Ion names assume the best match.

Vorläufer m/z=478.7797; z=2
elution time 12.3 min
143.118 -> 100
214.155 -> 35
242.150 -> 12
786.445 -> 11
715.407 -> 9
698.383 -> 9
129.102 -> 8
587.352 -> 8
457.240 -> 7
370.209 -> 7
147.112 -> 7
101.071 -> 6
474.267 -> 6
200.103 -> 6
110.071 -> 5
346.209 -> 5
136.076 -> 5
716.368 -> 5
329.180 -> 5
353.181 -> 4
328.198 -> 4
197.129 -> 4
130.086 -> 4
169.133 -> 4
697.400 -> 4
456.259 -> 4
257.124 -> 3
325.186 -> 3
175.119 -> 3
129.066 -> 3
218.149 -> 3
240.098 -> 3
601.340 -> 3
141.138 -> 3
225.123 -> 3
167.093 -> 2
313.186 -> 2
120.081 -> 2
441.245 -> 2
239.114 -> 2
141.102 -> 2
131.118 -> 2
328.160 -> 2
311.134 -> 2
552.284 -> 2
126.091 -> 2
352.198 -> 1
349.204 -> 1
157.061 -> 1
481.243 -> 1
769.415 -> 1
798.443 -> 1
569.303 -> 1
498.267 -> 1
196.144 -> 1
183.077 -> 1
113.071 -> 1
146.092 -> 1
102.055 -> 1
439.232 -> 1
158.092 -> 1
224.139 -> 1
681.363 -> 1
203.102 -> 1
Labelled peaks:
a1 143.118
a2 214.155
b2 242.150
y7 786.445
y6 715.407
y6-NH3 698.383
y1-H2O 129.102
y5 587.352
y4-NH3 457.240
b3 370.209
y1 147.112
imm Q 101.071
y4 474.267
AQ internal 200.103
y3 346.209
y3-NH3 329.180
b3-NH3 353.181
y3-H2O 328.198
y1-NH3 130.086
y4-H2O 456.259
QQ internal 257.124
y2 218.149
AQI internal 313.186
AQIQ internal 441.245
QQA internal 328.160
b3-H2O 352.198
y7-NH3 769.415
QIQQ internal 498.267
b2-H2O 224.139
Assignment: [Carbamidomethyl]-LAQIQQAK (confidence 0.70)
Precursor neutral mass: 955.545 Da

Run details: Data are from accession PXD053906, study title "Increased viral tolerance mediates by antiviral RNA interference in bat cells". Sample species: Pteropus alecto. The sample: strain: PaKi (bat kidney cell line); material: cell lysate immunoprecipitate; treatment: Sindbis virus (SINV-GFP) infection; dose: MOI 0.5; time: 24 h post infection; extract: J2 anti-dsRNA antibody pull-down. Protease used: trypsin. Instrument: Q Exactive HF, HCD.